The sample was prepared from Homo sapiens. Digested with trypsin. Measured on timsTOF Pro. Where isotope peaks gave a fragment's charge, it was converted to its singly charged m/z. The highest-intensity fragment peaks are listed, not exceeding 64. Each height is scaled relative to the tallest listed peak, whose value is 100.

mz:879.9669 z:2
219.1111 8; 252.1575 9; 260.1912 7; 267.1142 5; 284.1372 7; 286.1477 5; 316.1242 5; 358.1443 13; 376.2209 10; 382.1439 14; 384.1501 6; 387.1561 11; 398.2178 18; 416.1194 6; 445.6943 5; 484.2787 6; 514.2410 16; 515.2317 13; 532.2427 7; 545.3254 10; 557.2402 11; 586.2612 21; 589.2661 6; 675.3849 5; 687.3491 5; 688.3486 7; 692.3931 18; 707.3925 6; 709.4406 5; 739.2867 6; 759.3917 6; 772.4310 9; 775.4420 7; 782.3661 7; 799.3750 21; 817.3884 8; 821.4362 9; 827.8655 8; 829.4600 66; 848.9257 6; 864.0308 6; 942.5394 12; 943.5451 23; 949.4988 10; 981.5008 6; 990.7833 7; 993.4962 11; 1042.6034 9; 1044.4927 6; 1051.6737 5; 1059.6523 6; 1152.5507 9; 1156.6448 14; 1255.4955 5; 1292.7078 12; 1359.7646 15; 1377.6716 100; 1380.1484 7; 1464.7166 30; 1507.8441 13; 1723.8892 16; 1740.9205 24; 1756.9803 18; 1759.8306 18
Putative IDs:
* QFGAQAN[Deamidated]VIGPWIQTK, 0.70
Neutral mass: 1757.919 Da
Labelled peaks:
219.1111 8 (?); 252.1575 9 (?); 260.1912 7 (?); 267.1142 5 (?); 284.1372 7 (?); 286.1477 5 (?); 316.1242 5 (b3-17); 358.1443 13 (?); 376.2209 10 (y3); 382.1439 14 (?); 384.1501 6 (?); 387.1561 11 (?); 398.2178 18 (?); 416.1194 6 (?); 445.6943 5 (?); 484.2787 6 (?); 514.2410 16 (b5-18); 515.2317 13 (b5-17); 532.2427 7 (?); 545.3254 10 (?); 557.2402 11 (?); 586.2612 21 (b6-17); 589.2661 6 (?); 675.3849 5 (y5); 687.3491 5 (?); 688.3486 7 (?); 692.3931 18 (?); 707.3925 6 (?); 709.4406 5 (?); 739.2867 6 (?); 759.3917 6 (?); 772.4310 9 (y6); 775.4420 7 (?); 782.3661 7 (?); 799.3750 21 (b8-18); 817.3884 8 (b8); 821.4362 9 (?); 827.8655 8 (?); 829.4600 66 (y7); 848.9257 6 (?); 864.0308 6 (?); 942.5394 12 (y8); 943.5451 23 (?); 949.4988 10 (?); 981.5008 6 (?); 990.7833 7 (?); 993.4962 11 (?); 1042.6034 9 (?); 1044.4927 6 (?); 1051.6737 5 (?); 1059.6523 6 (?); 1152.5507 9 (?); 1156.6448 14 (y10); 1255.4955 5 (?); 1292.7078 12 (?); 1359.7646 15 (?); 1377.6716 100 (?); 1380.1484 7 (?); 1464.7166 30 (?); 1507.8441 13 (?); 1723.8892 16 (?); 1740.9205 24 (?); 1756.9803 18 (?); 1759.8306 18 (?)